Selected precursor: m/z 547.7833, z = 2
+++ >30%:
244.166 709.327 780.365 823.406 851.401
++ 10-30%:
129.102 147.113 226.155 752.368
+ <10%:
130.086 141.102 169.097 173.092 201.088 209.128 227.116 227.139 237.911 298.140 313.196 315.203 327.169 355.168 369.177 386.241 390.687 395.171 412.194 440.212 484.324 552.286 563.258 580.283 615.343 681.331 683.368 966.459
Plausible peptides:
#1 [Gln->pyro-Glu]-QGSRPAEAAPK | very strong, 99%
PTMs: cyclisation to pyroglutamate on the N-terminus
Theoretical neutral mass: 1093.5516 Da
Precursor error: +0.4 ppm
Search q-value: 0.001
From protein: Uncharacterized protein (AFUA_1G13670, E9R0F1)
Order not shown by the fragments: Q1-R4, P5-A6
Assigned peaks: 129.102: y1-H2O; 130.086: y1-NH3; 141.102: int(PA-CO); 147.113: y1; 169.097: int(PA); 173.092: int(AE-CO); 201.088: int(AE); 226.155: y2-H2O; 227.139: y2-NH3; 244.166: y2; 298.140: int(PAE); 315.203: y3; 355.168: b7(2+); 369.177: int(PAEA); 386.241: y4; 390.687: b8(2+); 395.171: b4-NH3; 412.194: b4; 440.212: int(PAEAA); 552.286: a6; 563.258: b6-NH3; 580.283: b6; 681.331: a7; 683.368: y7; 709.327: b7; 752.368: a8; 780.365: b8; 823.406: a9; 851.401: b9

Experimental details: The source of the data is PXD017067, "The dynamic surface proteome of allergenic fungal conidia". The sample: material: resting conidia. Enzymatic digestion was performed using trypsin. The measurements were made on Q Exactive.